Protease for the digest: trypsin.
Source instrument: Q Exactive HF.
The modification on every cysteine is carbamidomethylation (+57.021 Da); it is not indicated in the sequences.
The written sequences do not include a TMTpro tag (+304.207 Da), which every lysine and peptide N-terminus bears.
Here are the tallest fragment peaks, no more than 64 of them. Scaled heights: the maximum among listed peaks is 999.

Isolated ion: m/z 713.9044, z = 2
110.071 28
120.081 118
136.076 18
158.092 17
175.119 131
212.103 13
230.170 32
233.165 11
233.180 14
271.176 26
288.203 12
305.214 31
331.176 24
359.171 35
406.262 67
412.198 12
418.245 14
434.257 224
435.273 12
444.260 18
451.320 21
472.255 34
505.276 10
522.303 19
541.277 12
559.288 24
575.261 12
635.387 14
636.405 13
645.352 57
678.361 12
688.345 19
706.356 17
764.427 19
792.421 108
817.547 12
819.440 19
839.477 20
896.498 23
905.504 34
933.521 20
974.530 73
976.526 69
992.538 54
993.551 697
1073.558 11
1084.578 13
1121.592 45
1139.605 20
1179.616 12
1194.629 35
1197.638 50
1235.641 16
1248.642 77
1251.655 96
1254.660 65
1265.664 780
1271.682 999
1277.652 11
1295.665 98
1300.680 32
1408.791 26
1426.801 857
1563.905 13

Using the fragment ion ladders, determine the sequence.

The precursor at m/z 713.9044, charge 2+, has a neutral mass of 1425.794 Da.

y series, C-terminal end first, starting from the mass of water plus a proton (19.018):
y1 175.119: +156.101 = R
y2 288.203: +113.084 = L/I
y3 435.273: +147.070 = F
y4 522.303: +87.030 = S
y5 635.387: +113.084 = L/I
y7 839.477: +204.090 = a gap, perhaps F + G
y8 896.498: +57.021 = G
y9 993.551: +97.053 = P
MH+ minus the last y ion: 433.25 = E with the terminal +304.21

b ions: N-terminus first, starting mass one proton (1.007):
b1 434.257: +433.250 = E with the terminal +304.21
b ion 645.352: +211.095 = a gap, perhaps N + P
b ion 792.421: +147.069 = F
b ion 905.504: +113.083 = L/I
b ion 992.538: +87.034 = S
b ion 1139.605: +147.067 = F
Gap between the last b ion and the whole peptide (MH+, less water): 269.19 = a gap, perhaps L/I + R

The complement of y 839.477 lies 57.02 from b 645.352: G

EPGGFLSFLR, calculated mass 1425.794 Da, is the peptide that was matched. The mass differences alone cannot distinguish L from I.

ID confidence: very high, 99%
Peak annotations: y1 at 175.119 | y2 at 288.203 | y3 at 435.273 | y4 at 522.303 | y5 at 635.387 | y7 at 839.477 | y8 at 896.498 | y9 at 993.551 | b1 at 434.257 | b4 at 645.352 | b5 at 792.421 | b6 at 905.504 | b7 at 992.538 | b8 at 1139.605 | y1-NH3 at 158.092 | y2-NH3 at 271.176 | y3-NH3 at 418.245 | y4-NH3 at 505.276 | y9-NH3 at 976.526 | b7-H2O at 974.530 | b8-H2O at 1121.592 | a1 at 406.262 | a5 at 764.427 | prec at 1426.801 | PGG internal at 212.103 | PGGF internal at 359.171 | PGGFL internal at 472.255 | PGGFLS internal at 559.288 | imm F at 120.081 | whole tag at 305.214